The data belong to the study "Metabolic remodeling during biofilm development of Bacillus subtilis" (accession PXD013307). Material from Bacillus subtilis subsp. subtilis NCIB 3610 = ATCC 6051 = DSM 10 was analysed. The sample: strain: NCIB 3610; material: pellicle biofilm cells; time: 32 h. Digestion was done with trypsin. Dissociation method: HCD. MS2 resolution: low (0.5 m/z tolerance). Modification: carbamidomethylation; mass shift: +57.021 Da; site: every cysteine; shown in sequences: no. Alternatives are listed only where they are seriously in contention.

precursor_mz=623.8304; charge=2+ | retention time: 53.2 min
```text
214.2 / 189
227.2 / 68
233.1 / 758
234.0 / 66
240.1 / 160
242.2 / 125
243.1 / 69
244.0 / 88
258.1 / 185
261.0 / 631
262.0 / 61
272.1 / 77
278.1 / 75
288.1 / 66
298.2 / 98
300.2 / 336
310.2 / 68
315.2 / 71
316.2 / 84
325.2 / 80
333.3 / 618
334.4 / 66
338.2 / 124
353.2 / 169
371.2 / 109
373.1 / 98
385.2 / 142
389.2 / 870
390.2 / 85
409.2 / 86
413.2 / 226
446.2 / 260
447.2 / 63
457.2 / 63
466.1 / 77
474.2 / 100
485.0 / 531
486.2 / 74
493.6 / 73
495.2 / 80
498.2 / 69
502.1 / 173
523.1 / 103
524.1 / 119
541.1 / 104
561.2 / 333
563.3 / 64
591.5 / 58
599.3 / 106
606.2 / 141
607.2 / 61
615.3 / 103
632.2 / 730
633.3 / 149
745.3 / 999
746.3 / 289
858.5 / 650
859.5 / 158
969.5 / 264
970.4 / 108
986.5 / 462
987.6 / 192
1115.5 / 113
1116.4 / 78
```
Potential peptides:
- MEQILADIWK 99%
Modifications: none
Theoretical neutral mass: 1245.6427 Da
Precursor error: +2.8 ppm
Intensity explained: 66%
Cleavages seen: 8 of 9
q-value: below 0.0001
Taxon: Bacillus subtilis
Observed mass: 1245.646 Da
Order taken from the database: W9-K10
Labelled peaks: {"a2+": 233.1, "b2-NH3+": 244.0, "b2+": 261.0, "y2-H2O+": 315.2, "y2+": 333.3, "b3-H2O+": 371.2, "y6++": 373.1, "b3+": 389.2, "b3+ isotope": 390.2, "y3+": 446.2, "y3+ isotope": 447.2, "a4+": 474.2, "b4+": 502.1, "y4+": 561.2, "y5+": 632.2, "y5+ isotope": 633.3, "y6+": 745.3, "y6+ isotope": 746.3, "y7+": 858.5, "y7+ isotope": 859.5, "y8-NH3+": 969.5, "y8-NH3+ isotope": 970.4, "y8+": 986.5, "y8+ isotope": 987.6, "y9+": 1115.5, "y9+ isotope": 1116.4}